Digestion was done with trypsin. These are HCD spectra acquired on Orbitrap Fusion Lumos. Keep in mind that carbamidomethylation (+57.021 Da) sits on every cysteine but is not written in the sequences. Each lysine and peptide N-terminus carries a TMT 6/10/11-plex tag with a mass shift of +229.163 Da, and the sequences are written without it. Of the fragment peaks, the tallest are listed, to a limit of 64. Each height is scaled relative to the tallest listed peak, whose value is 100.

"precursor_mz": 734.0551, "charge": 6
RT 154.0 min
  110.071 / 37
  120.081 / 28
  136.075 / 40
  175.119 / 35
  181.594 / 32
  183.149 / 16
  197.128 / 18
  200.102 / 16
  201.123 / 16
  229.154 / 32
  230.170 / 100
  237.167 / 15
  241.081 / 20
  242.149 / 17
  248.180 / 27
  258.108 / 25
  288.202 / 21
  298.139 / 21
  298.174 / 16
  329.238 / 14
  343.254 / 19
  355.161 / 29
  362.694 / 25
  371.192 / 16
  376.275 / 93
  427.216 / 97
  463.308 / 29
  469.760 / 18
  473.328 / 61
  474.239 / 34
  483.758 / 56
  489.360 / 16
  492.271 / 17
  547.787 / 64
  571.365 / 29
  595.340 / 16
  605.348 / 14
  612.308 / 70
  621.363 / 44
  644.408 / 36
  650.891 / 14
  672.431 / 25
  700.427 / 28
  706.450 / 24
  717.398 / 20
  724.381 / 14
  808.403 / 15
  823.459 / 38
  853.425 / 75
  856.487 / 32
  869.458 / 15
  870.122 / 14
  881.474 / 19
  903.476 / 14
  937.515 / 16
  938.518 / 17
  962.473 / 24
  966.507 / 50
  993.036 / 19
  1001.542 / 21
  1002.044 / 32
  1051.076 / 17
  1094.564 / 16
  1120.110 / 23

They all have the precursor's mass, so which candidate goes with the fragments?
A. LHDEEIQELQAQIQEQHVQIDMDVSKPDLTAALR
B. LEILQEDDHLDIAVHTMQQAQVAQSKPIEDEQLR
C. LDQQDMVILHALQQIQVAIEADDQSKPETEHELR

LHDEEIQELQAQIQEQHVQIDMDVSKPDLTAALR, choice A.

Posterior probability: 0.99
Identified fragments: 175.119 [y1], 288.202 [y2], 644.408 [y6], 856.487 [y8], 650.891 [y10^2], 700.427 [y11^2], 823.459 [y13^2], 937.515 [y15^2], 1001.542 [y16^2], 1051.076 [y17^2], 343.254 [b1], 595.340 [b3], 298.174 [b3^2], 724.381 [b4], 362.694 [b4^2], 853.425 [b5], 427.216 [b5^2], 966.507 [b6], 483.758 [b6^2], 1094.564 [b7], 547.787 [b7^2], 612.308 [b8^2], 962.473 [b22^3], 993.036 [y16-17^2], 938.518 [a6], 200.102 [internal QA], 242.149 [internal IQ], 258.108 [internal QE], 371.192 [internal EIQ], 110.071 [immonium H], 230.170 [whole tag], 1002.044 [y16^2 13C]